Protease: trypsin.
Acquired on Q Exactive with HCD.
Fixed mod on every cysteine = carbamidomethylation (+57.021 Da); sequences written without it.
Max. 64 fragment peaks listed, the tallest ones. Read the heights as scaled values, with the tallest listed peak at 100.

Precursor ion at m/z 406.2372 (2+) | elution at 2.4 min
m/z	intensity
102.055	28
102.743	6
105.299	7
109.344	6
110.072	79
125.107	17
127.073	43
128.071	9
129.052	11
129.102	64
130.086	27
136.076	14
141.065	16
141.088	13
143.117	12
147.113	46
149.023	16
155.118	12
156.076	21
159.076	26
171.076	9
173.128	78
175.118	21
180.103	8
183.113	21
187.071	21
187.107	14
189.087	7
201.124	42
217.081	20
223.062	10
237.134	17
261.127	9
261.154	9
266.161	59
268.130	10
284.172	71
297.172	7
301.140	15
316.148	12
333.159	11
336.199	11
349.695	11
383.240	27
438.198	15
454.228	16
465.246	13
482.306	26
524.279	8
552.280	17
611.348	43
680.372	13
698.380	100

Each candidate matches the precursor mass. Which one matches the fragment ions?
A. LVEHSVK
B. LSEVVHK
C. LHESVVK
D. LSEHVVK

B; LSEVVHK. Matched b and y ions per candidate: 3 for A, 8 for B, 3 for C and 6 for D.

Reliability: confident
Peak assignments: immonium E 102.055, immonium H 110.072, y(1)-H2O 129.102, y(1)-NH3 130.086, y(1) 147.113, a(2) 173.128, b(2)-H2O 183.113, internal SE-CO 189.087, b(2) 201.124, internal SE 217.081, internal VH 237.134, y(2)-H2O 266.161, y(2) 284.172, y(5)-H2O^2 297.172, internal SEV 316.148, y(6)^2 349.695, y(3) 383.240, internal EVVH 465.246, y(4) 482.306, y(5) 611.348, y(6)-H2O 680.372, y(6) 698.380